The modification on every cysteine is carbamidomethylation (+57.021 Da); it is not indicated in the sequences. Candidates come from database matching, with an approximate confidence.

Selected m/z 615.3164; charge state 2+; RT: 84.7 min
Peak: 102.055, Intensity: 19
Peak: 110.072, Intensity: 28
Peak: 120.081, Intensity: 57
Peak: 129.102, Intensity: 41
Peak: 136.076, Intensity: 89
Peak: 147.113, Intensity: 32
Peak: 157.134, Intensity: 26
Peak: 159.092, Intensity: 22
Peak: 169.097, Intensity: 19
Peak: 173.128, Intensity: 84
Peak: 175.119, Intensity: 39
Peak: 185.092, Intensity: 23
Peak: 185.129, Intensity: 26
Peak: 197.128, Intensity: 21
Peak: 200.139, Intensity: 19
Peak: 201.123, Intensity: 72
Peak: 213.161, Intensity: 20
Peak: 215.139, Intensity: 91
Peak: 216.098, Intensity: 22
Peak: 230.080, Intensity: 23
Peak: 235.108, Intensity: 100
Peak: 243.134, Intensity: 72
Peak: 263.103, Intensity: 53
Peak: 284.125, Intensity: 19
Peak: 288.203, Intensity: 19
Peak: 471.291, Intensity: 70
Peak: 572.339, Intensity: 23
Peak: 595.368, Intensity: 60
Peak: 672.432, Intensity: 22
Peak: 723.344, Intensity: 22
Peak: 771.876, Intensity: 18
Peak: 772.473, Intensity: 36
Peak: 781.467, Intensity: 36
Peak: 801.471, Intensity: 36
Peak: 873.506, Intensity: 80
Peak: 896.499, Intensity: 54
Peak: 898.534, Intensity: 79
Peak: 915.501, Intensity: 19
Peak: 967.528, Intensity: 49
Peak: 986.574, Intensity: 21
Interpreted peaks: 110.072 [immonium H], 120.081 [immonium F], 175.119 [y1], 235.108 [a2], 263.103 [b2], 288.203 [y2], 595.368 [y5], 781.467 [y7], 896.499 [y8], 967.528 [y9]
Peptide call: DFADSVGHIIR (very strong, 99%)
Molecular formula: C54H84N16O17 | Monoisotopic mass: 1228.6200 Da | Explained intensity: 30% | Cleavages seen: 6 of 10

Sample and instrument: The peptides come from proteins digested with trypsin. Fragmented by HCD.